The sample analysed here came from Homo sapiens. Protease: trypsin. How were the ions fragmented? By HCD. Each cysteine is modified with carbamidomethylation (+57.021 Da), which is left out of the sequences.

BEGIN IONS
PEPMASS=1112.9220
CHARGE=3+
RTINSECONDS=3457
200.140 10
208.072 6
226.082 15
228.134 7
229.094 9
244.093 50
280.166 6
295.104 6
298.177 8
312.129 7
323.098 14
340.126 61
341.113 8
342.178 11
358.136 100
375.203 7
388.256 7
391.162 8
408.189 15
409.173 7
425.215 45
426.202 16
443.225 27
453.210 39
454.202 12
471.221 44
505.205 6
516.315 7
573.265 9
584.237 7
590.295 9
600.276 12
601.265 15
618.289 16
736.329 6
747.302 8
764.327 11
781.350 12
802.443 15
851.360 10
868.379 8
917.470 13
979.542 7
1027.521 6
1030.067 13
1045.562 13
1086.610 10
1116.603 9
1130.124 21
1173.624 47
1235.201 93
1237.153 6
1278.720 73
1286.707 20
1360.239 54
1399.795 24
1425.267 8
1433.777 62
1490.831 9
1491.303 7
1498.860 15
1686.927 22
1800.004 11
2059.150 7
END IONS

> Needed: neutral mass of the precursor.
Subtract 1.00728 from the m/z and multiply the result by 3: 3335.744 Da.

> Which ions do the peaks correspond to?
388.256 is y3, 516.315 is y4, 802.443 is y7, 917.470 is y8, 1045.562 is y9, 1116.603 is y10, 1173.624 is y11, 1286.707 is y12, 1399.795 is y13, 1498.860 is y14, 1686.927 is y16, 1800.004 is y17, 979.542 is y19++, 1030.067 is y20++, 1086.610 is y21++, 1130.124 is y22++, 1235.201 is y24++, 1278.720 is y25++, 1360.239 is y26++, 1433.777 is y27++, 244.093 is b2, 358.136 is b3, 471.221 is b4, 618.289 is b5, 781.350 is b6, 868.379 is b7, 1425.267 is y27-NH3++, 226.082 is b2-H2O, 340.126 is b3-H2O, 341.113 is b3-NH3, 453.210 is b4-H2O, 600.276 is b5-H2O, 601.265 is b5-NH3, 764.327 is b6-NH3, 851.360 is b7-NH3, 443.225 is a4, 590.295 is a5, 200.140 is internal-AK, 228.134 is internal-NI, 229.094 is internal-NN, 280.166 is internal-SPI-H2O, 298.177 is internal-SPI, 342.178 is internal-NNI, 375.203 is internal-NIF

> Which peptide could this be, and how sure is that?
ENNIFYSPISITSALGMVLLGAKDNTAQQIK - 0.99

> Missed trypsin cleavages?
1, after K23.

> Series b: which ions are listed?
b2, b3, b4, b5, b6 and b7.

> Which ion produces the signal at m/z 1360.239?
mz=1360.239; ion=y26++; description=the last 26 residues (YSPISITSALGMVLLGAKDNTAQQIK), charge 2+